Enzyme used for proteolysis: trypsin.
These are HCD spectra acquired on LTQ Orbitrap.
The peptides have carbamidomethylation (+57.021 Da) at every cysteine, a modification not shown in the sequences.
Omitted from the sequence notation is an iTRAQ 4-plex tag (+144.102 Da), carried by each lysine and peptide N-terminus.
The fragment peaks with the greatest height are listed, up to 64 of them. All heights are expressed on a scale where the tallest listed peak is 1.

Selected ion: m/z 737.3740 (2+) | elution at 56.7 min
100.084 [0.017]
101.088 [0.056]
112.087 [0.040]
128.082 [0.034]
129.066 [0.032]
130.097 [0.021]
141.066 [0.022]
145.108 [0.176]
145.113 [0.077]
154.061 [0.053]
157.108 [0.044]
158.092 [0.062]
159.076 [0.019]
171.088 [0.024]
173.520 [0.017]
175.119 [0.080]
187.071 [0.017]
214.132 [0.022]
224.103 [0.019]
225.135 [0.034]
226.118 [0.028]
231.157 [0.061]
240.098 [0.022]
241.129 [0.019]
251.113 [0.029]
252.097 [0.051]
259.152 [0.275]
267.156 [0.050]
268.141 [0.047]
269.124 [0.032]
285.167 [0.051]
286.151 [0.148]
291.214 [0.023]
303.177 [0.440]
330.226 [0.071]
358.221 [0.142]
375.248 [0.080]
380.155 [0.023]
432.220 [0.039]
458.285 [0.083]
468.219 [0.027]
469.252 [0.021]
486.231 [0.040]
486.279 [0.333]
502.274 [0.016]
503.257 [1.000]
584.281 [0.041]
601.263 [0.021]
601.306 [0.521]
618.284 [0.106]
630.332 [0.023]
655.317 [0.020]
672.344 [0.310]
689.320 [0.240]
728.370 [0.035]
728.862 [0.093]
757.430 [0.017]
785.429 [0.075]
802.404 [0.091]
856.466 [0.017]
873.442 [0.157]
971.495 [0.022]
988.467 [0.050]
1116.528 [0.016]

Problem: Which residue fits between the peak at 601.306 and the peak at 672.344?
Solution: Spacing 71.038 -> alanine (A), residue mass 71.037.

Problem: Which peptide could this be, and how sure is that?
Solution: NVQDAIADAEQR
ID confidence: firm

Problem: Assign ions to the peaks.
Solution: 112.087 [imm R-NH3], 145.108 [cleaved tag], 157.108 [y1-H2O], 158.092 [y1-NH3], 159.076 [int. DA-CO], 175.119 [y1], 187.071 [int. DA], 231.157 [a1], 259.152 [b1], 285.167 [y2-H2O], 286.151 [y2-NH3], 303.177 [y2], 330.226 [a2], 358.221 [b2], 432.220 [y3], 458.285 [a3], 469.252 [b3-NH3], 486.231 [y4-NH3], 486.279 [b3], 503.257 [y4], 584.281 [b4-NH3], 601.263 [y5-NH3], 601.306 [b4], 618.284 [y5], 655.317 [b5-NH3], 672.344 [b5], 689.320 [y6], 728.370 [p-H2O^2+], 728.862 [p-NH3^2+], 757.430 [a6], 785.429 [b6], 802.404 [y7], 856.466 [b7], 873.442 [y8], 971.495 [b8], 988.467 [y9], 1116.528 [y10]

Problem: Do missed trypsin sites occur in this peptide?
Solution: Zero missed sites.

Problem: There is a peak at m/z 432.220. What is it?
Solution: The peak at m/z 432.220 is the ion y3, which here means the last 3 residues (EQR), charge 1+.